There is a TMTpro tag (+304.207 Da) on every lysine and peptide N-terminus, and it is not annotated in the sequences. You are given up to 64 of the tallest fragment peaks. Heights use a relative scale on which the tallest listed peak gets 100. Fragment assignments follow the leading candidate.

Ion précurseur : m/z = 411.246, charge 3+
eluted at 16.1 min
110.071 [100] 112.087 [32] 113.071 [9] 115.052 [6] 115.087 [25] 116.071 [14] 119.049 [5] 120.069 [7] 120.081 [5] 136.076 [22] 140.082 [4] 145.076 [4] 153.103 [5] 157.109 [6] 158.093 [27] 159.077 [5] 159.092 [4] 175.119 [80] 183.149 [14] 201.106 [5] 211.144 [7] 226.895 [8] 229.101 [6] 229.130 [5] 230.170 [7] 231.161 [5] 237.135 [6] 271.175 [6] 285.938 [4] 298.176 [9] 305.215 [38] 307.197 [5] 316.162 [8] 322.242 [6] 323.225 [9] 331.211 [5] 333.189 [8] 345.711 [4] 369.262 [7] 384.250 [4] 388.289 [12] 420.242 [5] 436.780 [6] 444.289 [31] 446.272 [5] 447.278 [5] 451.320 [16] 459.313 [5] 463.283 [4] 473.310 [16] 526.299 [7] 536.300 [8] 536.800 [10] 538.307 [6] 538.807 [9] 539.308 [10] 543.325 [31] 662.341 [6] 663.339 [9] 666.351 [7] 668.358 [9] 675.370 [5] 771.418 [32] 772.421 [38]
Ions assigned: 175.119 -> y1, 333.189 -> y3, 446.272 -> y4, 543.325 -> y5, 771.418 -> y7, 231.161 -> b1++, 157.109 -> y1-H2O, 158.093 -> y1-NH3, 229.130 -> y2-NH3, 316.162 -> y3-NH3, 526.299 -> y5-NH3, 271.175 -> b2-NH3++, 298.176 -> internal-PLS, 112.087 -> Imm-R-NH3, 305.215 -> whole tag
First choice: RPMPLSAR
Confidence in the match: firm, 99%
Runners-up: none found
PTMs: only the fixed ones | Share of listed intensity explained: 36% | Cleavages seen: 5 of 7 | Protein's organism: Homo sapiens | Order not shown by the fragments: P2-M3, S6-A7

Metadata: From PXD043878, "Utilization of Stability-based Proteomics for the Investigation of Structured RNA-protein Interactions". Sample origin: Homo sapiens. Conditions of this sample: strain: LNCaP; material: nuclear lysate. Proteolysis: trypsin. Instrument and fragmentation method: Orbitrap Exploris 480, HCD.